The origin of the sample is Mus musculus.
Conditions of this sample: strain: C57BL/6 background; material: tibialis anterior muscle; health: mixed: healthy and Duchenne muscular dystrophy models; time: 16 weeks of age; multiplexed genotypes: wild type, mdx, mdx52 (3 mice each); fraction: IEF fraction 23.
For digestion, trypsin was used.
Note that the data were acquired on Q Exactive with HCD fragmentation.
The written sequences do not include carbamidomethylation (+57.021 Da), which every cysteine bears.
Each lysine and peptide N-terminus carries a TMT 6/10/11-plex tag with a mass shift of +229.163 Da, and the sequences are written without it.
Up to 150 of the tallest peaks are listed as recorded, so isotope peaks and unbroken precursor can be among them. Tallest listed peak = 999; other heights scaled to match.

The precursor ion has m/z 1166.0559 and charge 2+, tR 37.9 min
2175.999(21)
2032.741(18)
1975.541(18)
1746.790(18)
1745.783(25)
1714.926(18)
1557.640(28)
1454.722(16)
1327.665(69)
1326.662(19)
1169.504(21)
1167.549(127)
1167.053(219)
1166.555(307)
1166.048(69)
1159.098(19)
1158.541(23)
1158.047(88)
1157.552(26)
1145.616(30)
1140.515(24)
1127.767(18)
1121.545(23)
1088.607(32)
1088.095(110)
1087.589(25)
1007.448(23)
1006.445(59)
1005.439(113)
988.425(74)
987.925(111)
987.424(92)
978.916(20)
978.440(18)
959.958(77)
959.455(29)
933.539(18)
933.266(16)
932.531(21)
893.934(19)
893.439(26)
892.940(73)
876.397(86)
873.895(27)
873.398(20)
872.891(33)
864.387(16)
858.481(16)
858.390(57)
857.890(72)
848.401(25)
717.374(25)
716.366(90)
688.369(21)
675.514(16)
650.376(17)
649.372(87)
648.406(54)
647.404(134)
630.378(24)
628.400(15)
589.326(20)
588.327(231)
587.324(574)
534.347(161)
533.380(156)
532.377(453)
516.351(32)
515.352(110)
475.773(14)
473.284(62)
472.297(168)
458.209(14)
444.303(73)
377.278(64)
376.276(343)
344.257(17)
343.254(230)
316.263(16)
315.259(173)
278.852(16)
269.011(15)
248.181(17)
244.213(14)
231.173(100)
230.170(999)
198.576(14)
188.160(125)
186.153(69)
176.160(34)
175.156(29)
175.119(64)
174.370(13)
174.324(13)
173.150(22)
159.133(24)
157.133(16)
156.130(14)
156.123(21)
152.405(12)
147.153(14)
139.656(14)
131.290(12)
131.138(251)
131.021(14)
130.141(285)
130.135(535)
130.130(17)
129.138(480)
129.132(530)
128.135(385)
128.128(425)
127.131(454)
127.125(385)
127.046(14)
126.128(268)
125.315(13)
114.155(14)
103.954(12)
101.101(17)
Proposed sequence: LEDECEYACGVEDRK, 99%
Molecular formula: C91[13C]8H157N23[15N]2O35S2
Protein: Titin (Ttn, A2ASS6)
Location: 14675-14689
Protein's organism: Mus musculus
Order taken from the database: Y7-C9, G10-E12
Peaks accounted for:
- 376.276: y1
- 532.377: y2
- 647.404: y3
- 932.531: y6
- 1326.662: y9
- 872.891: y12++
- 343.254: b1
- 472.297: b2
- 587.324: b3
- 716.366: b4
- 876.397: b5
- 1005.439: b6
- 515.352: y2-NH3
- 630.378: y3-NH3
- 858.481: y5-NH3
- 864.387: y12-NH3++
- 987.424: b6-H2O
- 315.259: a1
- 444.303: a2
- 688.369: a4
- 848.401: a5
- 1166.048: precursor++
- 230.170: intact tag
- 126.128: reporter ion
- 127.125: reporter ion
- 127.131: reporter ion
- 128.128: reporter ion
- 128.135: reporter ion
- 129.132: reporter ion
- 129.138: reporter ion
- 130.130: reporter ion
- 130.135: reporter ion
- 130.141: reporter ion
- 131.138: reporter ion
- 231.173: intact tag M+1
- 316.263: a1 M+1
- 344.257: b1 M+1
- 377.278: y1 M+1
- 516.351: y2-NH3 M+1
- 533.380: y2 M+1
- 588.327: b3 M+1
- 589.326: b3 M+2
- 648.406: y3 M+1
- 717.374: b4 M+1
- 873.398: y12++ M+1
- 873.895: y12++ M+2
- 933.539: y6 M+1
- 988.425: b6-H2O M+1
- 1006.445: b6 M+1
- 1007.448: b6 M+2